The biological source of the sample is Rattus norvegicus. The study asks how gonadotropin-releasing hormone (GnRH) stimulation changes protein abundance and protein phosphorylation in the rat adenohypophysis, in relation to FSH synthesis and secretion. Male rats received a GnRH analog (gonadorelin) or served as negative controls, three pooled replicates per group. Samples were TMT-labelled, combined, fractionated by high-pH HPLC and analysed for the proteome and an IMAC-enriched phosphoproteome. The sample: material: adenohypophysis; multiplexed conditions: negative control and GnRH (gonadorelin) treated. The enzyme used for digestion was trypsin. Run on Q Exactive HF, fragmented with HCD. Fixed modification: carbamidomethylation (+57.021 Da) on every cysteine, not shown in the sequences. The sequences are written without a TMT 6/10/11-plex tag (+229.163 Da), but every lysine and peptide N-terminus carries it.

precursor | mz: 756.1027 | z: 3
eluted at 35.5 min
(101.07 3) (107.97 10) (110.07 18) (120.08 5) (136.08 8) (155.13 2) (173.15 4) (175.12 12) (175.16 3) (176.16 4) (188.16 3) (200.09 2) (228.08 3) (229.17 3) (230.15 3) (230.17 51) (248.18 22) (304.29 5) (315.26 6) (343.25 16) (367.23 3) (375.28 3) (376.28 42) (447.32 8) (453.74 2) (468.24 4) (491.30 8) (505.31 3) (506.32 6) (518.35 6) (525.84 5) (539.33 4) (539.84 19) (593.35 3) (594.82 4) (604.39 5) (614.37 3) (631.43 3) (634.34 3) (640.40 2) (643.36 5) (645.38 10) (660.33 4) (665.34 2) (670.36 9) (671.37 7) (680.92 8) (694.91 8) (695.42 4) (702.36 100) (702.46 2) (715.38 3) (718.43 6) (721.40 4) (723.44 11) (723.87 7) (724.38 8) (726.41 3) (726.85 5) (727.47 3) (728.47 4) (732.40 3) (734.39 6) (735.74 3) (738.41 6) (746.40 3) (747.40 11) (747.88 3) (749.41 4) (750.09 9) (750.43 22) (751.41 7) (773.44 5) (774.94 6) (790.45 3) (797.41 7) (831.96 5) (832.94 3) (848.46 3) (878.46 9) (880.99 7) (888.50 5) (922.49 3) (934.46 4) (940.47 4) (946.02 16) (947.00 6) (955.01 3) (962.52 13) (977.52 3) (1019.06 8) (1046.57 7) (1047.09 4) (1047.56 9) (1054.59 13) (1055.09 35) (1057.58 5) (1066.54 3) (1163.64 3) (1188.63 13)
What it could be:
* LYSQKPNVCNLDK, 0.99
Molecular formula: C92[13C]12H171N22[15N]3O28S
Monoisotopic mass: 2265.2760 Da
Bonds covered: 11 of 12
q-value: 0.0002
Observed mass: 2265.286 Da
Annotated peaks:
y1 +K 376.28
y2 +D 491.30
y3 +L 604.39
y4 +N 718.43
y5 +C 878.46
y6 +V 977.52
y8 +PN 1188.63
y8++ 594.82
y9++ +K 773.44
y11++ +SQ 880.99
y12++ +Y 962.52
b1 +L 343.25
b2 +Y 506.32
b3 +S 593.35
b4 +Q 721.40
b5++ +K 539.84
b7++ +PN 645.38
b8++ +V 694.91
b9++ +C 774.94
b10++ +N 831.96
b11++ +L 888.50
b12++ +D 946.02
a1 315.26
prec-H2O+++ 750.09
prec-NH3+++ 750.43
Imm-Q 101.07
Imm-Y 136.08
tag ion 230.17